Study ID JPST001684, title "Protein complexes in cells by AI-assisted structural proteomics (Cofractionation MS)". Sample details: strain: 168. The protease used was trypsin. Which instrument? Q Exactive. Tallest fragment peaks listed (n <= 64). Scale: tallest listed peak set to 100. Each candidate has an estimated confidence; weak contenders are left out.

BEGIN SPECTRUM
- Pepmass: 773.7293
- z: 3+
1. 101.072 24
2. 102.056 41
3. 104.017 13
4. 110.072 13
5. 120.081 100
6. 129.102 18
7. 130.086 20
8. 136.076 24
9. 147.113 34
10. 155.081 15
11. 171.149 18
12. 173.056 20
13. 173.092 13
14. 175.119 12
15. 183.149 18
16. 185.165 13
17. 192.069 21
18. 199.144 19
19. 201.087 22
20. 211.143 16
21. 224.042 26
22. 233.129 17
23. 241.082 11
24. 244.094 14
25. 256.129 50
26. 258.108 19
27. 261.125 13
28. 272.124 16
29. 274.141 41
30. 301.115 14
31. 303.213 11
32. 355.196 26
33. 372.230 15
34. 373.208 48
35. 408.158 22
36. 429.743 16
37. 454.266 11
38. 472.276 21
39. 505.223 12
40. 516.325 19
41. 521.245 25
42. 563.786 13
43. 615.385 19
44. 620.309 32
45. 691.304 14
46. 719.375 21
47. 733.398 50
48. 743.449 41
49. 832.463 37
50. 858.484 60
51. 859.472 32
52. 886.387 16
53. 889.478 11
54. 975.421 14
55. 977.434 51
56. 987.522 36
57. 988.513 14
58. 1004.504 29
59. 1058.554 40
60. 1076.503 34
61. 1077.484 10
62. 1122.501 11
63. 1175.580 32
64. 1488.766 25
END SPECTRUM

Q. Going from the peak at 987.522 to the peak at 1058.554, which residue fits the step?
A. The step is 71.032; alanine (A) has residue mass 71.037 and matches it.

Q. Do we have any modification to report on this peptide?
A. Yes, oxidation on M4 and deamidation on N14.

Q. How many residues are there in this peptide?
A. 21 amino acid residues.

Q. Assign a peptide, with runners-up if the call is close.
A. {"IPYM(ox)LVVGDQEAEN(deam)GAVNVRK": "confident, 98%"}

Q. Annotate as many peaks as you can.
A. 858.484 = y8, 733.398 = b6, 102.056 = E immonium, 743.449 = y7, 1058.554 = y10, 832.463 = b7, 987.522 = y9, 147.113 = y1, 620.309 = internal PYM(ox)LV, 1004.504 = b9, 521.245 = b4, 101.072 = Q immonium, 136.076 = Y immonium, 408.158 = internal PYM(ox), 719.375 = internal PYM(ox)LVV, 130.086 = y1-NH3, 615.385 = y5, 516.325 = y4, 129.102 = y1-H2O, 183.149 = a2, 429.743 = y8^2, 211.143 = b2, 272.124 = internal VGD, 372.230 = y7^2, 244.094 = internal N(deam)GA, 301.115 = internal GDQ, 889.478 = b8, 303.213 = y2

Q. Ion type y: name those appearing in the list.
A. y1, y2, y4, y5, y7, y8, y9 and y10.

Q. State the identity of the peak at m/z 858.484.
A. m/z 858.484 represents y8, namely the last 8 residues (NGAVNVRK), charge 1+.

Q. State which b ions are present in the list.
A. b2, b4, b6, b7, b8 and b9.